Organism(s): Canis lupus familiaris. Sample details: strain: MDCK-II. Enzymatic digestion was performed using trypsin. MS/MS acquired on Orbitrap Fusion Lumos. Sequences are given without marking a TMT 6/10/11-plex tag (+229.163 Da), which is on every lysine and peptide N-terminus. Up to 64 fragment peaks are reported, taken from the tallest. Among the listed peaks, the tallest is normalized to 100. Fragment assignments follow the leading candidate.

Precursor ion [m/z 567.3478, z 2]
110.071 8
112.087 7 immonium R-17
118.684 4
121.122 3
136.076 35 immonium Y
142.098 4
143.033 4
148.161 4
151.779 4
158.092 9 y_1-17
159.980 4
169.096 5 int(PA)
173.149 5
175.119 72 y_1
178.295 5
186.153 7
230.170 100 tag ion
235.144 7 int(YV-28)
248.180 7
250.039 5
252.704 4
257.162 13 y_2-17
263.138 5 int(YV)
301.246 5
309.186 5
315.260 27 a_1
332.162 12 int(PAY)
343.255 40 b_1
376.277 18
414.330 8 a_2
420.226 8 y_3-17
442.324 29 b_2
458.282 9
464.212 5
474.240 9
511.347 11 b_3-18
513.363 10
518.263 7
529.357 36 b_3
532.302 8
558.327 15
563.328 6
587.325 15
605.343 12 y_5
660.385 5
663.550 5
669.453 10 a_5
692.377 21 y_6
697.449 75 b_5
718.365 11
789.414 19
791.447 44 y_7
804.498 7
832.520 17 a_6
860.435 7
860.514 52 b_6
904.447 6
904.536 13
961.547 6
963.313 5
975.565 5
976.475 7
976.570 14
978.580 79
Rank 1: LVSPAYVR (confidence 99%)
Mods: only the fixed ones
Molecular formula: C50[13C]4H89N12[15N]O13
Monoisotopic mass: 1132.6807 Da
Mass error: +0.3 ppm
Backbone bonds with an ion: 6 of 7
Order not fixed by the main ion series: P4-A5